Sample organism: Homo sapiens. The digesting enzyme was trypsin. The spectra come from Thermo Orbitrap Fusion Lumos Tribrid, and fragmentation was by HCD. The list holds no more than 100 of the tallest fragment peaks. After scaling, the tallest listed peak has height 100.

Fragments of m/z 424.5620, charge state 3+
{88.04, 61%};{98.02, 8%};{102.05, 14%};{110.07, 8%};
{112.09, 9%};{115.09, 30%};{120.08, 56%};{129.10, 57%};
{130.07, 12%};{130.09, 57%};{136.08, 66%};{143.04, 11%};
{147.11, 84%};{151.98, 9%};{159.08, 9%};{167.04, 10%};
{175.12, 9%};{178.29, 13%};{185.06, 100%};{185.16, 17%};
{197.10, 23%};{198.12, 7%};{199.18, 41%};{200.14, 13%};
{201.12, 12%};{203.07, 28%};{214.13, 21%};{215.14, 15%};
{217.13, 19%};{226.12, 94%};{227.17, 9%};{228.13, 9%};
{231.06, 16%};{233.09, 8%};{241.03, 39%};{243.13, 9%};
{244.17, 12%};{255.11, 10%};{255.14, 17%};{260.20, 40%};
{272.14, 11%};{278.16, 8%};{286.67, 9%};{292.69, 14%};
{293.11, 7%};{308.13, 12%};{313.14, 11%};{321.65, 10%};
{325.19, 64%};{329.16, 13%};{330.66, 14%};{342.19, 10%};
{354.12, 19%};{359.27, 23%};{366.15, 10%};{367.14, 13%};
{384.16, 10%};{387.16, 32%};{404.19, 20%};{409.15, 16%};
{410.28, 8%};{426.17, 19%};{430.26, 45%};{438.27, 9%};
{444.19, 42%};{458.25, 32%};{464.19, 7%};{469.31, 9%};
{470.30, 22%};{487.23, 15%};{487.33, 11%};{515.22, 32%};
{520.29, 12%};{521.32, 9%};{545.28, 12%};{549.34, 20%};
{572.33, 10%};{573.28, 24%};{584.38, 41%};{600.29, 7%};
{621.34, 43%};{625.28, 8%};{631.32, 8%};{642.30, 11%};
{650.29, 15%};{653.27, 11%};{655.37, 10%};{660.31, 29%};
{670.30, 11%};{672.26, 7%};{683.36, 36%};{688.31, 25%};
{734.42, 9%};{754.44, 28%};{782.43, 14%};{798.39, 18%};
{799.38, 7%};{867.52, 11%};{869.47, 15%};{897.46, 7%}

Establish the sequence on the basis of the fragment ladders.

The neutral mass of the precursor (m/z 424.5620, 3+) is 1270.664 Da.

Start at 19.018 (water plus a proton) and follow the y series from the C-terminus:
y1 147.11: +128.09 = K
y2 260.20: +113.09 = L/I
y3 359.27: +99.07 = V
y4 487.33: +128.06 = Q
y5 584.38: +97.05 = P
What is left from the last y ion to MH+: 687.29 = an unread stretch

For the b series, read from the N-terminus and start from a proton (1.007):
b2 231.06: +230.05 = a gap consistent with D + D
b4 444.19: +213.13 = a gap that fits G + R, or N + V (order open)
b6 688.31: +244.12 = a gap that fits F + P, or L/I + M (order open)

Together the steps give (230.05 Da)(213.13 Da)(244.12 Da)PQVLK, with each open stretch written as its mass. Mass does not tell L from I, so L stands for either.

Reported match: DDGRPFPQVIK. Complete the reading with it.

The gap of 230.05 is DD, calculated 230.054.
The gap of 213.13 is GR, calculated 213.123.
The gap of 244.12 is PF, calculated 244.121.
Total: 1270.667 Da calculated, 1270.664 Da from the precursor.

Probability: 99%
Peak identities:
88.04 → a1
112.09 → R-NH3 immonium
120.08 → F immonium
129.10 → y1-H2O
130.09 → y1-NH3
147.11 → y1
203.07 → a2
231.06 → b2
244.17 → y4++
260.20 → y2
292.69 → y5++
325.19 → int PQV
329.16 → int DGR
359.27 → y3
426.17 → b4-H2O
438.27 → int PQVI
444.19 → b4
458.25 → int GRPF
469.31 → y4-H2O
470.30 → y4-NH3
487.33 → y4
521.32 → y9++
584.38 → y5
660.31 → a6
670.30 → b6-H2O
688.31 → b6